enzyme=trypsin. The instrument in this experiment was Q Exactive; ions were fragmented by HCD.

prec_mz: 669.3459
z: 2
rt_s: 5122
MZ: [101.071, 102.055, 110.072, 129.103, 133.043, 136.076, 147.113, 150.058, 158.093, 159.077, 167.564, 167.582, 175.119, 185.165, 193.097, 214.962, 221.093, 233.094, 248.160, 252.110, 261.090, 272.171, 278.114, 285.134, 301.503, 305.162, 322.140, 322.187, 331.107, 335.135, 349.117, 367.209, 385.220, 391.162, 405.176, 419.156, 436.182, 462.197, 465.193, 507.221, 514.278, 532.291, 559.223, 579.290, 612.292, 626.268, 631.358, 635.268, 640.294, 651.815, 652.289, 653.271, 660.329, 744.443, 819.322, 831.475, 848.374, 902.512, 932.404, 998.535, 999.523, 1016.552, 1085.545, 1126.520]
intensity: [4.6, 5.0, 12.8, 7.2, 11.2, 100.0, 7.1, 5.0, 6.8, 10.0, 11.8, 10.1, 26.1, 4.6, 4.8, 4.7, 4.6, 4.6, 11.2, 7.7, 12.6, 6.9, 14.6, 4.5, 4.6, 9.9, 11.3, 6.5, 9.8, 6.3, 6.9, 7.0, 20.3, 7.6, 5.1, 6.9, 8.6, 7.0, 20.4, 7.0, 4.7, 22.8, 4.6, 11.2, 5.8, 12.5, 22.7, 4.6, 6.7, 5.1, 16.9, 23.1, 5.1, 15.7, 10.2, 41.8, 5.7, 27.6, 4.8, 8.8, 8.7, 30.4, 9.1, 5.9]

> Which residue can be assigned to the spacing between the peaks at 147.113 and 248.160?
Observed 101.047, residue mass 101.048, matched to threonine (T).

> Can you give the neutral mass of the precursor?
Computed: 1336.677 Da. Method: (m/z − 1.00728) × 2.

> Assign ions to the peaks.
110.07,immonium H
129.10,y1-H2O
136.08,immonium Y
147.11,y1
159.08,b2
193.10,internal GY-CO
221.09,internal GY
248.16,y2
278.11,internal YN
285.13,internal FH
322.14,b3
335.14,internal GYN
367.21,y3-H2O
385.22,y3
419.16,b4-NH3
436.18,b4
507.22,b5
514.28,y4-H2O
532.29,y4
631.36,y5
744.44,y6
831.48,y7
902.51,y8
998.54,y9-H2O
999.52,y9-NH3
1016.55,y9

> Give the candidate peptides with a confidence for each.
TGYNASIVFHTK (prob. 99%)

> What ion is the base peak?
m/z 136.076 is labelled immonium Y, which refers to the immonium ion of tyrosine.

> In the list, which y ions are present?
y1, y2, y3, y4, y5, y6, y7, y8 and y9.

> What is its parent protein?
Oxysterol-binding protein (OSBPL9, A0A8V1AEH2, Gallus gallus), residues 558 to 569.

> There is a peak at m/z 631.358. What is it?
The signal at m/z 631.358 is annotated y5: the last 5 residues (VFHTK), charge 1+.